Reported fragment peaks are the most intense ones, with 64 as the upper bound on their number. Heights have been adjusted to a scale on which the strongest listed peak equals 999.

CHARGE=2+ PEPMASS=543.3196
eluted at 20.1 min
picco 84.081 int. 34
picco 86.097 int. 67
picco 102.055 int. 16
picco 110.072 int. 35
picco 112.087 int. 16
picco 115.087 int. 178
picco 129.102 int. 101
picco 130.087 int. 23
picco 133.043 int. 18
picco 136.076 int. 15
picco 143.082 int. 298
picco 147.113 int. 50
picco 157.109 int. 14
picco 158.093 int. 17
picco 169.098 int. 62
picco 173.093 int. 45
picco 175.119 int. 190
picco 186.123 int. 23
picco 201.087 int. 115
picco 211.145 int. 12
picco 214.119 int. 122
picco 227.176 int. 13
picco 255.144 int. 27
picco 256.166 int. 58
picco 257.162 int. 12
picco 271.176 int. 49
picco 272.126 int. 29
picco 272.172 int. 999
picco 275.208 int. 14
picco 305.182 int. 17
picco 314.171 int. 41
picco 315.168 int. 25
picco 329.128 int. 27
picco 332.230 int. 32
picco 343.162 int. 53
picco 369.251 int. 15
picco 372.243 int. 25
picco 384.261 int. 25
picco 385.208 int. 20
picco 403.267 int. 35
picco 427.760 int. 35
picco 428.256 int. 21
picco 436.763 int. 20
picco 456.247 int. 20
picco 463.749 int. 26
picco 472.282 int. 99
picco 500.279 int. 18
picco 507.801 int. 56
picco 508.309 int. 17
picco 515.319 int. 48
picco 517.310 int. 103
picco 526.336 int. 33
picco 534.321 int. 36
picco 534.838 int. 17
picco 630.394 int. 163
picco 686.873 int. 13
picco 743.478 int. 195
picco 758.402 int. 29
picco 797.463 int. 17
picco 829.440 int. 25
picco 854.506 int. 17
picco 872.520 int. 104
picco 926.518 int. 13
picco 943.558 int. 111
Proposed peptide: AAAELLNAGKK, secure, 99%
Mods: none; Chemical formula: C47H84N14O15; Theoretical neutral mass: 1084.6241 Da; Mass error: +0.5 ppm; Explained intensity: 55%; Bond coverage: 10 of 10; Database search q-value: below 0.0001; Precursor neutral mass: 1084.625 Da; Order not shown by the fragments: none
Peak labels: {"K-NH3 immonium": 84.081, "L/I immonium": 86.097, "E immonium": 102.055, "a2+": 115.087, "y1-H2O+": 129.102, "y1-NH3+": 130.087, "b2+": 143.082, "y1+": 147.113, "AE-CO internal": 173.093, "a3+": 186.123, "AE internal": 201.087, "b3+": 214.119, "LL internal": 227.176, "AGK internal": 257.162, "AAE internal": 272.126, "y2+": 275.208, "AEL internal": 314.171, "a4+": 315.168, "y3+": 332.230, "b4+": 343.162, "y7++": 372.243, "AAEL internal": 385.208, "y4+": 403.267, "y8-H2O++": 427.760, "y8-NH3++": 428.256, "y8++": 436.763, "b5+": 456.247, "y9++": 472.282, "y5-NH3+": 500.279, "y10++": 507.801, "y5+": 517.310, "y6+": 630.394, "y7+": 743.478, "y8-H2O+": 854.506, "y8+": 872.520, "y9+": 943.558}

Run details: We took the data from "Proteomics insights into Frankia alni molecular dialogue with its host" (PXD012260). Organism: Frankia alni ACN14a. The sample: strain: ACN14a. Cleavage enzyme: trypsin. Measured on Q Exactive.